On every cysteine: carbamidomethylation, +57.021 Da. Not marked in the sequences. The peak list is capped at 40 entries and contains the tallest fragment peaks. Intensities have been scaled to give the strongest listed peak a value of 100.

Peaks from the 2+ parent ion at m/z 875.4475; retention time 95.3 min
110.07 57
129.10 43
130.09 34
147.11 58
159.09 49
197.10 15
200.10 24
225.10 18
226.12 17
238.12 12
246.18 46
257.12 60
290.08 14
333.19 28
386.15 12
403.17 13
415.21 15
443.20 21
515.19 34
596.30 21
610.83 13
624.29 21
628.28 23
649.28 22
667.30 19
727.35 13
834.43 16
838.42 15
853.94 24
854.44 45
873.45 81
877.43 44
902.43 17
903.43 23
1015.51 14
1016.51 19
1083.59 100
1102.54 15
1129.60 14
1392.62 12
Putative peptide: (carb)-GVGWSHPLPQCEIVK
Confidence: 0.90
Modifications: carbamylation on the N-terminus; Mass error: +7.8 ppm; Cleavages seen: 9 of 14; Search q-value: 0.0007; Protein match: C4b-binding protein alpha chain (C4BPA, P04003); Residues: 160-174; Organism: Homo sapiens; Measured neutral mass: 1748.880 Da; Residues whose order the peaks leave open: G1-V2, P7-L8, P9-Q10, C11-I13
Marked peaks:
110.07,Imm-H
129.10,y1-18
130.09,y1-17
147.11,y1
159.09,Imm-W
197.10,internal SH-28
200.10,b2
225.10,internal SH
226.12,internal PQ
246.18,y2
257.12,b3
290.08,internal CE
386.15,internal PQC
403.17,internal CEI
415.21,a4
443.20,b4
515.19,internal PQCE
610.83,y10^2
628.28,internal PQCEI
667.30,b6
727.35,internal PQCEIV
873.45,y7
877.43,b8
1083.59,y9
1102.54,b10

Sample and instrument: In terms of species, the sample is from Homo sapiens. The sample: material: brain tumor tissue; clinical group: meningioma. Protease for the digest: trypsin. The instrument in this experiment was Q Exactive; ions were fragmented by HCD.